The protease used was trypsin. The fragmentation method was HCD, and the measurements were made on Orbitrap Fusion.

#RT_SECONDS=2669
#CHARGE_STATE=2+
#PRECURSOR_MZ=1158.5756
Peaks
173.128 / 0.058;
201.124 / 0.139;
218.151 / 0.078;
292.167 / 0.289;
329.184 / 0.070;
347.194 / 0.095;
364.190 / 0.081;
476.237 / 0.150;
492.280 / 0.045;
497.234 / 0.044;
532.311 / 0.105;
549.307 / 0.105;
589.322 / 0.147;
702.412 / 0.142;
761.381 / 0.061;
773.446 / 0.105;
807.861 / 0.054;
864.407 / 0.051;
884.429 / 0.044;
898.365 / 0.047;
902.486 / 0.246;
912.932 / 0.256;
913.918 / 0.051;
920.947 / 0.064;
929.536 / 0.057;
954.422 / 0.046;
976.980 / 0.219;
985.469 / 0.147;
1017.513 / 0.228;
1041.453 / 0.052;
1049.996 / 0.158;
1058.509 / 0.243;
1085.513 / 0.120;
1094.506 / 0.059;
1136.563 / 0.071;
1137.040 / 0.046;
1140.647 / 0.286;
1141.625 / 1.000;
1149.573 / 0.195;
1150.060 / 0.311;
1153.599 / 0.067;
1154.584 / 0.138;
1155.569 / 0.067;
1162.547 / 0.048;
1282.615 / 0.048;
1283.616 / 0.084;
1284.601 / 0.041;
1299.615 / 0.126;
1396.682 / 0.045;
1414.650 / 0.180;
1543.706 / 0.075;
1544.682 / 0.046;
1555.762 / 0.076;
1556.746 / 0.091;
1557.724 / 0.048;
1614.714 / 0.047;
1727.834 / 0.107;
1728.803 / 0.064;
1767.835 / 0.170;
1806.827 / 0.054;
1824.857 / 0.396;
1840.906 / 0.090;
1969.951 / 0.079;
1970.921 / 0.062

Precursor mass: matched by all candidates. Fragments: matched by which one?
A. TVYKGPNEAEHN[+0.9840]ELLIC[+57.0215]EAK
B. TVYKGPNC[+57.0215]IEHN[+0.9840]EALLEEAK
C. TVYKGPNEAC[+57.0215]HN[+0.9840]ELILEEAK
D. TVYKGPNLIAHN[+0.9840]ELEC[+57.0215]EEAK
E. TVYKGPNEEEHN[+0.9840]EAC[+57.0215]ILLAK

(B)
Matched b and y ions: 17 for A, 36 for B, 26 for C, 20 for D and 15 for E.

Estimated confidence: near certain, 99%
Fragment annotation:
  218.15 y2
  347.19 y3
  476.24 y4
  589.32 y5
  702.41 y6
  773.45 y7
  902.49 y8
  1017.51 y9
  1154.58 y10
  1283.62 y11
  1396.68 y12
  1556.75 y13
  1767.84 y15
  884.43 y15++
  1824.86 y16
  912.93 y16++
  976.98 y17++
  1058.51 y18++
  201.12 b2
  364.19 b3
  492.28 b4
  549.31 b5
  1162.55 b10
  1299.62 b11
  1414.65 b12
  1543.71 b13
  1614.71 b14
  807.86 b14++
  1727.83 b15
  864.41 b15++
  1840.91 b16
  920.95 b16++
  1969.95 b17
  985.47 b17++
  1050.00 b18++
  1085.51 b19++
  329.18 y3-H2O
  1136.56 y10-H2O
  1806.83 y16-H2O
  1282.62 b11-NH3
  173.13 a2
  1149.57 parent-H2O++
  1150.06 parent-NH3++
  292.17 int YK